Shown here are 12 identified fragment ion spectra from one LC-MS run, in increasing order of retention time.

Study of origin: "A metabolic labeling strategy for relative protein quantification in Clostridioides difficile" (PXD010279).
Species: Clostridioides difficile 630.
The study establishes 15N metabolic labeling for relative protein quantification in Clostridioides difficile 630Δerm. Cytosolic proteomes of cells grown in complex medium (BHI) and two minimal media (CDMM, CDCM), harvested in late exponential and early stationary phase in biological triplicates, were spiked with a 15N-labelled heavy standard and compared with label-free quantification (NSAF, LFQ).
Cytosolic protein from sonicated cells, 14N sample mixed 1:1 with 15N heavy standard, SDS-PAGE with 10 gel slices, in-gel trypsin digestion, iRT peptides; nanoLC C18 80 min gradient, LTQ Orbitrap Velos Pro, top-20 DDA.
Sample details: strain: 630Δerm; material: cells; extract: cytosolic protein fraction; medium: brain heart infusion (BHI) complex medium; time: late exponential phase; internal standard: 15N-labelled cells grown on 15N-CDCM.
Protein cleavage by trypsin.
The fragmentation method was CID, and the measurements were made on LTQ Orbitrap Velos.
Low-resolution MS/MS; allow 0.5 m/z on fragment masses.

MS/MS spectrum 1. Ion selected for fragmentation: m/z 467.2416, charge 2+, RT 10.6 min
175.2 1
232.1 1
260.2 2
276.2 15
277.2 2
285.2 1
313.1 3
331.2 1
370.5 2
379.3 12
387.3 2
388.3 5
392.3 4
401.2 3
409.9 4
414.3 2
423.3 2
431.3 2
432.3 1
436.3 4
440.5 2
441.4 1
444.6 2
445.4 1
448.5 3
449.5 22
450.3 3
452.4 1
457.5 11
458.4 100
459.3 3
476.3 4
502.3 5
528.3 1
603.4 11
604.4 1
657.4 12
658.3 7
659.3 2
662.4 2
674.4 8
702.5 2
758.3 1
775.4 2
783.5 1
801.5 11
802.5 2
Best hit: TGTATNRVN
Assignment confidence: 0.99
PTMs: none
Bond coverage: 6 of 8
Observed mass: 932.469 Da
Peaks accounted for:
388.3,y3
502.3,y4
603.4,y5
775.4,y7
702.5,b7
801.5,b8
657.4,y6-NH3
379.3,y7-H2O 2+
313.1,b4-H2O
414.3,b5-H2O
458.4,prec-H2O 2+
604.4,y5 13C
802.5,b8 13C

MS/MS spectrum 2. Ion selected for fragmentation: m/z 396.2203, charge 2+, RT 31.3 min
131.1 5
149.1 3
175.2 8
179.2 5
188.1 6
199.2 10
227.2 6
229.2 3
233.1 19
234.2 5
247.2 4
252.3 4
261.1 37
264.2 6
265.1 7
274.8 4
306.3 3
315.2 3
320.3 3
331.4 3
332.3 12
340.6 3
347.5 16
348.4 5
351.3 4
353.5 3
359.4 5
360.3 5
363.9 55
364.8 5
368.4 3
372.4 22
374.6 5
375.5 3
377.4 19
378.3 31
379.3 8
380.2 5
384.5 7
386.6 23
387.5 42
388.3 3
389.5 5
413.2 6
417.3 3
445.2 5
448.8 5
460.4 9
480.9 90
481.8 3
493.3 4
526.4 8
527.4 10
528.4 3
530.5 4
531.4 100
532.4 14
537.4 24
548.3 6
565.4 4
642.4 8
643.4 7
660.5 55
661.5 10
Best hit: MEAILSK
Assignment confidence: 0.99
PTMs: none
Bond coverage: 4 of 6
Observed mass: 790.426 Da
Peaks accounted for:
234.2,y2
460.4,y4
531.4,y5
660.5,y6
261.1,b2
332.3,b3
642.4,y6-H2O
233.1,a2
387.5,prec-H2O 2+
532.4,y5 13C
661.5,y6 13C

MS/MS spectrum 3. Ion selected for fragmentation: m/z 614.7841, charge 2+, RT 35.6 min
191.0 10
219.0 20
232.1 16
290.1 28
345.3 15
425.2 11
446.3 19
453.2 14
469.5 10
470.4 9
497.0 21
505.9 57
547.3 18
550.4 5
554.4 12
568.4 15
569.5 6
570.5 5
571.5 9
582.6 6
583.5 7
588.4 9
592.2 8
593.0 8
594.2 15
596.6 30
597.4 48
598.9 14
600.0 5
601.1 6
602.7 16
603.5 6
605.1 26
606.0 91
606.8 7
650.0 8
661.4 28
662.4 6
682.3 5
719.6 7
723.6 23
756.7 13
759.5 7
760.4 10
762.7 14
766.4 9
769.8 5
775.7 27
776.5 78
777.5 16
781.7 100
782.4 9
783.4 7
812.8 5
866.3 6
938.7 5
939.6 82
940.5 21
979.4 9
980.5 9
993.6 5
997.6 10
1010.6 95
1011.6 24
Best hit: SMAYDNTTLGR
Assignment confidence: 0.99
PTMs: none
Bond coverage: 9 of 10
Observed mass: 1227.554 Da
Peaks accounted for:
232.1,y2
345.3,y3
446.3,y4
547.3,y5
661.4,y6
776.5,y7
939.6,y8
1010.6,y9
505.9,y9 2+
571.5,y10 2+
219.0,b2
290.1,b3
453.2,b4
568.4,b5
682.3,b6
997.6,b9
759.5,y7-NH3
993.6,y9-NH3
550.4,b5-H2O
766.4,b7-NH3
866.3,b8-H2O
979.4,b9-H2O
191.0,a2
425.2,a4
606.0,prec-H2O 2+
569.5,b5 13C
662.4,y6 13C
777.5,y7 13C
940.5,y8 13C
1011.6,y9 13C

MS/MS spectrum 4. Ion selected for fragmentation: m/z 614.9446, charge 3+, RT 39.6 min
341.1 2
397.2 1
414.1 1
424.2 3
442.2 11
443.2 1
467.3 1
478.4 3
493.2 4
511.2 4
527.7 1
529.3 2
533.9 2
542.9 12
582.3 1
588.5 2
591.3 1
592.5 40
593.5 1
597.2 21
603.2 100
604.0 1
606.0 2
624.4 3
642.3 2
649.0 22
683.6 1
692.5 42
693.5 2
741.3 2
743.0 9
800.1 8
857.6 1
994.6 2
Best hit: EDNTSIVENM(ox)DEFRK
Assignment confidence: 0.99
PTMs: oxidation on M10
Bond coverage: 7 of 14
Observed mass: 1841.812 Da
Peaks accounted for:
478.4,y7 2+
542.9,y8 2+
592.5,y9 2+
649.0,y10 2+
692.5,y11 2+
743.0,y12 2+
800.1,y13 2+
442.2,b4-H2O
443.2,b4-H2O 13C

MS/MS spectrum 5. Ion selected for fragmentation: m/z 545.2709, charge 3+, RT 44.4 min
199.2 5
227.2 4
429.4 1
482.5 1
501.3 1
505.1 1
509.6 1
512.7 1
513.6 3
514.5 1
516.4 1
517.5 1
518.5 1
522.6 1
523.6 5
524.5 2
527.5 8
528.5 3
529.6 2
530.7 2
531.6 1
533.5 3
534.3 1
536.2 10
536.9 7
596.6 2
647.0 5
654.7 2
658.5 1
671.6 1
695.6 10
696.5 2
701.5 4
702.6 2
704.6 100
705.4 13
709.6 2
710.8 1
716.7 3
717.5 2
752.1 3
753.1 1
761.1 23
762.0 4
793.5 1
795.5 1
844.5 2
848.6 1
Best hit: ILDTVEYVSNEHSK
Assignment confidence: 0.85
PTMs: none
Bond coverage: 4 of 13
Observed mass: 1632.791 Da
Peaks accounted for:
596.6,y10 2+
647.0,y11 2+
704.6,y12 2+
761.1,y13 2+
227.2,b2
199.2,a2
695.6,y12-H2O 2+ or y12-NH3 2+

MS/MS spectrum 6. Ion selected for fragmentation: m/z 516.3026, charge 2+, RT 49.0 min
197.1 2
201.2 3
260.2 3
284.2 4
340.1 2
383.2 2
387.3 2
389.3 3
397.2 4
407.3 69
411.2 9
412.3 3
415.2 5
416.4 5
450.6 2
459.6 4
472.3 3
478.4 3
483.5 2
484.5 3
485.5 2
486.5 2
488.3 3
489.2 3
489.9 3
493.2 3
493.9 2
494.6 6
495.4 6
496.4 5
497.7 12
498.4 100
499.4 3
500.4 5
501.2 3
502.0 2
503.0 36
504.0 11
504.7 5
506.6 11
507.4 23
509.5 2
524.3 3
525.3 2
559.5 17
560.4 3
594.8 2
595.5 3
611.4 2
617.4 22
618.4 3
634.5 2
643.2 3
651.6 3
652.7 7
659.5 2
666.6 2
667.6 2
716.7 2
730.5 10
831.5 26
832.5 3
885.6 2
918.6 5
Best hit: LSTLVEELK
Assignment confidence: 0.99
PTMs: none
Bond coverage: 7 of 8
Observed mass: 1030.591 Da
Peaks accounted for:
260.2,y2
389.3,y3
617.4,y5
730.5,y6
831.5,y7
918.6,y8
201.2,b2
415.2,b4
885.6,b8
500.4,y4-H2O
407.3,y7-H2O 2+
284.2,b3-H2O
387.3,a4
507.4,prec-H2O 2+
618.4,y5 13C
832.5,y7 13C

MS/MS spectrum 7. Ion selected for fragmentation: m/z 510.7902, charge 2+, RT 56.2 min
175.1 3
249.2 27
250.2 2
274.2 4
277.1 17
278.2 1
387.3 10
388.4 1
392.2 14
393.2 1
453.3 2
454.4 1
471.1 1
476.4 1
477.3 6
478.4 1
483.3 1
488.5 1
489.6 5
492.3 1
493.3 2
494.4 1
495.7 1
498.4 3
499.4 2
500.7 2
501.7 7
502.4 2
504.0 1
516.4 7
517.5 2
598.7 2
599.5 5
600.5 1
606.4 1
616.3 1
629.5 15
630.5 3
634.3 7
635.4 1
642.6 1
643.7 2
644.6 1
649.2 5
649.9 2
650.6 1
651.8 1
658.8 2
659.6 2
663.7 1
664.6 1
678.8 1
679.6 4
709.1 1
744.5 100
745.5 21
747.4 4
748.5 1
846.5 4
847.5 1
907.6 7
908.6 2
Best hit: LYDLEIVR
Assignment confidence: 0.99
PTMs: none
Bond coverage: 7 of 7
Observed mass: 1019.566 Da
Peaks accounted for:
175.1,y1
274.2,y2
387.3,y3
516.4,y4
629.5,y5
744.5,y6
907.6,y7
277.1,b2
392.2,b3
634.3,b5
747.4,b6
846.5,b7
498.4,y4-H2O
249.2,a2
477.3,a4
388.4,y3 13C
393.2,b3 13C
517.5,y4 13C
630.5,y5 13C
635.4,b5 13C
745.5,y6 13C
748.5,b6 13C
847.5,b7 13C
908.6,y7 13C

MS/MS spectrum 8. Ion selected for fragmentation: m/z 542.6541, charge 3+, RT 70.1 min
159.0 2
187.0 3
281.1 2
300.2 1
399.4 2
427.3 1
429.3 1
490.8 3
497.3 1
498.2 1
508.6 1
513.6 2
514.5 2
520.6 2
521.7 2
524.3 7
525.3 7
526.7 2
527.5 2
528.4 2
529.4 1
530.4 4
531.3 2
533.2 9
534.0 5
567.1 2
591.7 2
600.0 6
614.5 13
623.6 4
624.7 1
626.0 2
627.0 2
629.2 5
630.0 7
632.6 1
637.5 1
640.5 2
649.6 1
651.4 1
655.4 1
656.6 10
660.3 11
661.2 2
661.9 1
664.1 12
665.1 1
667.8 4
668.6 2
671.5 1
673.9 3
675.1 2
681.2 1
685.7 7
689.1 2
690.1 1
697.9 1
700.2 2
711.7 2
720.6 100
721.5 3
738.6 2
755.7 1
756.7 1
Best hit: SVLVPDLVLDKDGKK
Assignment confidence: 0.90
PTMs: none
Bond coverage: 3 of 14
Observed mass: 1624.940 Da
Peaks accounted for:
614.5,y11 2+
664.1,y12 2+
720.6,y13 2+
187.0,b2
159.0,a2

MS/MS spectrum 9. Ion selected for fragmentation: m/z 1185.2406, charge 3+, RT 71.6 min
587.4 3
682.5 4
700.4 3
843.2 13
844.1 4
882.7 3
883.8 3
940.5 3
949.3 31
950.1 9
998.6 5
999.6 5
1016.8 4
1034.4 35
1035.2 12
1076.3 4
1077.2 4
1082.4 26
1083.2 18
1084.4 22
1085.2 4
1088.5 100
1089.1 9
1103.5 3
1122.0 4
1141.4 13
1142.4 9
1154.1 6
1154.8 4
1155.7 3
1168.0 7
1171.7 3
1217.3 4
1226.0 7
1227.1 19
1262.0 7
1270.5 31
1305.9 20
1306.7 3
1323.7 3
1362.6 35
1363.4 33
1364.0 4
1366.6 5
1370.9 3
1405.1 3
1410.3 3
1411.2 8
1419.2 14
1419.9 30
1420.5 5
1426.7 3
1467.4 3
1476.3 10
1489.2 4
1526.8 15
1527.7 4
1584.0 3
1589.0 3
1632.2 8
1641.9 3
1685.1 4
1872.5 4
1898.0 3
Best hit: EYPNTLINASGLDVGLPDGQMGNSEVGHTNIGAGR
Assignment confidence: 0.90
PTMs: none
Bond coverage: 8 of 34
Observed mass: 3552.700 Da
Peaks accounted for:
587.4,y6
843.2,y17 2+
949.3,y19 2+
1034.4,y21 2+
1141.4,y23 2+
1226.0,y25 2+
1419.2,y29 2+
1103.5,b10
1122.0,b22 2+
700.4,b6-H2O
998.6,b9-H2O
1526.8,b15-H2O
1084.4,b21-H2O 2+

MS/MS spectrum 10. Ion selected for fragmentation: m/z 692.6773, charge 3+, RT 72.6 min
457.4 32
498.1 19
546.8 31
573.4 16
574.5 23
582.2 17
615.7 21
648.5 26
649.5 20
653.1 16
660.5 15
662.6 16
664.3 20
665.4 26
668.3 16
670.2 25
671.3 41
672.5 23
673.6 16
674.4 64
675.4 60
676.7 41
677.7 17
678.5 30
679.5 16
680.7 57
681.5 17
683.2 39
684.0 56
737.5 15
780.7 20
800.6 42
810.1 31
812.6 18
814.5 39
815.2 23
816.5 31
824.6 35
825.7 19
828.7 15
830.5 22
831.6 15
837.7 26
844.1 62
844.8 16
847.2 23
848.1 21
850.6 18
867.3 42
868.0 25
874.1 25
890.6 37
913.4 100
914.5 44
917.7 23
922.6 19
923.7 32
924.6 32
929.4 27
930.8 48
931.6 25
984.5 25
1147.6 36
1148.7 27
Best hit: EDSLASNIVYAPLYTYEK
Assignment confidence: 0.90
PTMs: none
Bond coverage: 6 of 17
Observed mass: 2075.010 Da
Peaks accounted for:
913.4,y7
457.4,y7 2+
984.5,y8
1147.6,y9
574.5,y9 2+
680.7,y11 2+
737.5,y12 2+
830.5,b8
929.4,b9
546.8,b10 2+
582.2,b11 2+
573.4,b11-H2O 2+
678.5,b13-H2O 2+
816.5,y6 or y14 2+
914.5,y7 13C
1148.7,y9 13C

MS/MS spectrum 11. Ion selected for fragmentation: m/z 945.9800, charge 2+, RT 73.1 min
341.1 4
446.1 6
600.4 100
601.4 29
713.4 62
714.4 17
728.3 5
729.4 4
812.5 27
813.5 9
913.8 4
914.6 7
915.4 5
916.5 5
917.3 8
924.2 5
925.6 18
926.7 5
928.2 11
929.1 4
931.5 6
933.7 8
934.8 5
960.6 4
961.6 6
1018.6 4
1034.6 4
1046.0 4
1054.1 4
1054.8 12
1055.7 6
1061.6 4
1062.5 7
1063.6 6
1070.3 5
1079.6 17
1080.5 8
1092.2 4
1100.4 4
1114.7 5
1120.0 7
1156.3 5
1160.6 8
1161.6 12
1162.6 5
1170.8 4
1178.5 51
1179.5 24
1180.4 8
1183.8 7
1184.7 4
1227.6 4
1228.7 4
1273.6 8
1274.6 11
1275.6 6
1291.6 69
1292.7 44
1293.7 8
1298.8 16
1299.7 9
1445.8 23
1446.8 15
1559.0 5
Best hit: M(ox)ANIFDEEIVLPENLK
Assignment confidence: 0.99
PTMs: oxidation on M1
Bond coverage: 9 of 15
Observed mass: 1889.945 Da
Peaks accounted for:
600.4,y5
713.4,y6
812.5,y7
925.6,y8
1054.8,y9
1183.8,y10
1298.8,y11
1445.8,y12
1559.0,y13
446.1,b4
1079.6,b9
1178.5,b10
1291.6,b11
1061.6,b9-H2O
1062.5,b9-NH3
1160.6,b10-H2O
1161.6,b10-NH3
1273.6,b11-H2O
1274.6,b11-NH3
601.4,y5 13C
714.4,y6 13C
813.5,y7 13C
926.7,y8 13C
1055.7,y9 13C
1063.6,b9-NH3 13C
1080.5,b9 13C
1162.6,b10-NH3 13C
1179.5,b10 13C
1184.7,y10 13C
1275.6,b11-NH3 13C
1292.7,b11 13C
1299.7,y11 13C
1446.8,y12 13C

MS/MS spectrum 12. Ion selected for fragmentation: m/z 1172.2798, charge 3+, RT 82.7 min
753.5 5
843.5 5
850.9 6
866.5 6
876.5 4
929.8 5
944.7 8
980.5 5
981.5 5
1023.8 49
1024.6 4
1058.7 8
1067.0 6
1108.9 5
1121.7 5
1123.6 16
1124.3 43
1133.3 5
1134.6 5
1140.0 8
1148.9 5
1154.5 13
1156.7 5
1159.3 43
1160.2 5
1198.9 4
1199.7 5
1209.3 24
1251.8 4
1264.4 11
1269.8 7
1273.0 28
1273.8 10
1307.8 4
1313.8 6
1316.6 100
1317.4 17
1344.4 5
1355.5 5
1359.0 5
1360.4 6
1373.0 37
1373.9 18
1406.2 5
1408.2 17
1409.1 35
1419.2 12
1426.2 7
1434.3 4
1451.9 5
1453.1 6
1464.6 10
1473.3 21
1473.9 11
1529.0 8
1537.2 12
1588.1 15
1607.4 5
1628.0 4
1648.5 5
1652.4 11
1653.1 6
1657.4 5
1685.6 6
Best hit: IVETQEAISQVASISAGDEEVGKLIAEAMEIVGK
Assignment confidence: 0.90
PTMs: none
Bond coverage: 10 of 33
Observed mass: 3513.818 Da
Peaks accounted for:
876.5,y8
944.7,y18 2+
1023.8,y20 2+
1123.6,y22 2+
1159.3,y23 2+
1273.0,y25 2+
1316.6,y26 2+
1373.0,y27 2+
1408.2,y28 2+
1537.2,y30 2+
1269.8,b12
1628.0,b16
866.5,b8-H2O